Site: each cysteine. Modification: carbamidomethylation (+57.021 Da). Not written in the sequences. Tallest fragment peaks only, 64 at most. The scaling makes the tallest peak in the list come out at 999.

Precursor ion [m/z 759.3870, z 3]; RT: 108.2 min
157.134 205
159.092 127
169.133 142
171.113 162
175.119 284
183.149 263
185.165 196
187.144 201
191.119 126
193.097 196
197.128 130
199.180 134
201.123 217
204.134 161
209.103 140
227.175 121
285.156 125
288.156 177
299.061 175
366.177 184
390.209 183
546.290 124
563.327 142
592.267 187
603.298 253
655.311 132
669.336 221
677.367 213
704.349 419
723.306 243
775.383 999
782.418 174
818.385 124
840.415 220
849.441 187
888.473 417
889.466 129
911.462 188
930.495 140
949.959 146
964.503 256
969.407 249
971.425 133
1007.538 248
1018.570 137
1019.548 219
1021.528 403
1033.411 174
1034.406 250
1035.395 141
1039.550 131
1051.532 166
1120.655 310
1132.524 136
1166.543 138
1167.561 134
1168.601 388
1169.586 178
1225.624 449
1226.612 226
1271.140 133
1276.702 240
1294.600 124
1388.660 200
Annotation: 175.119 y(1), 191.119 a(2), 603.298 y(5), 669.336 b(6), 704.349 y(6), 775.383 y(7), 782.418 b(7), 888.473 y(8), 1021.528 b(10)-H2O, 1039.550 b(10), 1051.532 y(9), 1166.543 y(10), 1225.624 b(12), 1294.600 y(12), 1388.660 b(13)
Interpretation: AFLEHALSLGADYLATGHYAR (prob. 0.99)
Chemical formula: C104H154N28O30
Protein: tRNA-specific 2-thiouridylase MnmA (mnmA, A0ABM5LZ82)
Residues: 112-132
Neutral mass: 2275.139 Da
Residues whose order the peaks leave open: A1-A6, S8-L9, G17-A20

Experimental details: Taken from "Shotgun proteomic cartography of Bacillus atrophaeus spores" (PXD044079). Sample organism: Bacillus atrophaeus ATCC 9372. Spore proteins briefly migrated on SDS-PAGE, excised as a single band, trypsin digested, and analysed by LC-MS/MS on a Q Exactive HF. Experimental condition: strain: ATCC 9372; material: spores; extract: SDS-PAGE single band, trypsin digest. Proteolysis was carried out with trypsin. Instrument for these spectra: Q Exactive HF.